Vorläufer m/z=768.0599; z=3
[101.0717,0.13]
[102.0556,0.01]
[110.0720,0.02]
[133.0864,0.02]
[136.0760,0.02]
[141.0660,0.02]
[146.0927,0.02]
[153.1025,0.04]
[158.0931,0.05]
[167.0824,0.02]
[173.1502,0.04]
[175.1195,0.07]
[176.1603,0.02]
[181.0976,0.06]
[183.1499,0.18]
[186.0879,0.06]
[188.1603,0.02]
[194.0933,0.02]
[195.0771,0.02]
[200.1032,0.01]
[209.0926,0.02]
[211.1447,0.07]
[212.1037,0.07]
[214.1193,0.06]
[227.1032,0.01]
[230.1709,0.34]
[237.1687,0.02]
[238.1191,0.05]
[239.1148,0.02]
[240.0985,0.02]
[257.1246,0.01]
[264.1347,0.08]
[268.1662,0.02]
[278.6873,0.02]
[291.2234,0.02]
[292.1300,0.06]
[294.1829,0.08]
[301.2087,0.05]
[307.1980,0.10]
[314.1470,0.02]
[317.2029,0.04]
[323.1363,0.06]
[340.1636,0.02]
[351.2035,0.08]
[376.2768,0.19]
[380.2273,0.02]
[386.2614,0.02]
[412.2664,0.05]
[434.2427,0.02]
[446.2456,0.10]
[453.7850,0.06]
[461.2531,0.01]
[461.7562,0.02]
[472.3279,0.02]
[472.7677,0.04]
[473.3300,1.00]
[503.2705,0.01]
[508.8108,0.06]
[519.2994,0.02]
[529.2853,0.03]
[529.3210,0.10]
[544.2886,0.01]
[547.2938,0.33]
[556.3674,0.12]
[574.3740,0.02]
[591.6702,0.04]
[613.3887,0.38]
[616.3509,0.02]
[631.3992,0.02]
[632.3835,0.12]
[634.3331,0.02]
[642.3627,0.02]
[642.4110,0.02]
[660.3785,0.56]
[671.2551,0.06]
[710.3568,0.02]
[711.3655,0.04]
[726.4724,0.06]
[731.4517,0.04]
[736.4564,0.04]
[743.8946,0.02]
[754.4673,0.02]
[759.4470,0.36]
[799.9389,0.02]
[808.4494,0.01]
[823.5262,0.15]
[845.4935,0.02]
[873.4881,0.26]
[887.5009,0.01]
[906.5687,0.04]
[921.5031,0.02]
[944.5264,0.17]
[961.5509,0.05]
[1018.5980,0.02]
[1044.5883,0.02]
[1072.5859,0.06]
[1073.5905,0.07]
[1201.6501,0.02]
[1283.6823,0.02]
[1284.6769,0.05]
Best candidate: [TMT6plex]-SETLVNAQQT[Phospho]PLGT[Phospho]PK[TMT6plex]
Chance of being right: 99%
Mass error: +6.7 ppm; Matched intensity: 74%; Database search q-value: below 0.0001; Source protein: Paralemmin-1 (Palm, Q9Z0P4); Neutral mass: 2301.158 Da; Order taken from the database: Q9-T10, P11-L12, G13-T14
Fragment assignments:
376.28  y1
473.33  y2
237.17  y2^2+
711.37  y4
921.50  y6
461.25  y6^2+
317.20  b1
446.25  b2
547.29  b3
660.38  b4
759.45  b5
873.49  b6
944.53  b7
1072.59  b8
556.37  y3-H3PO4
278.69  y3-H3PO4^2+
613.39  y4-H3PO4
307.20  y4-H3PO4^2+
726.47  y5-H3PO4
823.53  y6-H3PO4
412.27  y6-H3PO4^2+
529.29  b3-H2O
642.36  b4-H2O
1283.68  b10-H3PO4
519.30  a3
632.38  a4
731.45  a5
845.49  a6
1044.59  a8
158.09  internal NA-CO
183.15  internal PL-CO
186.09  internal NA
200.10  internal AQ
211.14  internal PL
214.12  internal VN
257.12  internal QQ
268.17  internal PLG
314.15  internal NAQ
101.07  immonium Q
102.06  immonium E
230.17  cleaved tag
1073.59  b8 M+1

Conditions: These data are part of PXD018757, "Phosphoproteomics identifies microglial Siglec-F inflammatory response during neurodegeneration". Material from Mus musculus was analysed. The sample: method: TMT labelled, phosphopeptide enrichment, LC-MS/MS. Enzyme: trypsin. The data were collected using HCD fragmentation.